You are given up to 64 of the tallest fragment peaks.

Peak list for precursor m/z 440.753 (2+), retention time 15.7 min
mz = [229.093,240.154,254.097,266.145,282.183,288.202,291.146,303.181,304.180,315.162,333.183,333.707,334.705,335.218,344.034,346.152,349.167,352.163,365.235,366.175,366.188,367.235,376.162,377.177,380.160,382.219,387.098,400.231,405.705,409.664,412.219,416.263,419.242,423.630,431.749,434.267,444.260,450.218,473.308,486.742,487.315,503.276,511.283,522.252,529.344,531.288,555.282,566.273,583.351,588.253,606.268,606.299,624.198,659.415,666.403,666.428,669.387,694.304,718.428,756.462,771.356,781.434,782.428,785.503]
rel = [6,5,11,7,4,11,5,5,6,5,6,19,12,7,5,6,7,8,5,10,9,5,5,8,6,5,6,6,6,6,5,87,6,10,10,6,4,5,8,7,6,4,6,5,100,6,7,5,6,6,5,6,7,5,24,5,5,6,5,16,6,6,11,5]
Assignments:
mz,ion
303.181,y2 +QR
416.263,y3 +I
529.344,y4 +I
666.403,y5 +H
333.707,y5++
781.434,y6 +D
352.163,b3 +VDH
382.219,y6-H2O++
431.749,prec-H2O++
Proposed sequence: VDHIIQR, probability 98%
Molecular formula: C38H65N13O11
Intensity explained: 43%
Bonds covered: 5 of 6
Organism: Caulobacter vibrioides
Observed mass: 879.491 Da
Peptide ends: one end was not made by the enzyme
Residues the ladder does not order: Q6-R7

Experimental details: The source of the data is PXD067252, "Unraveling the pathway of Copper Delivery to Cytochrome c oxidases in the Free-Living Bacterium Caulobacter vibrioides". The sample is from Caulobacter vibrioides NA1000. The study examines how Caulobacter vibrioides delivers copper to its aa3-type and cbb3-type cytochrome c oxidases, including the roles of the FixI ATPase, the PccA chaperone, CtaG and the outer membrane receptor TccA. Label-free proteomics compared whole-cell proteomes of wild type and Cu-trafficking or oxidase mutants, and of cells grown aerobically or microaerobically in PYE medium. Experimental condition: strain: NA1000; material: whole cells. The protease here was trypsin. Tandem mass spectra were obtained on timsTOF Pro.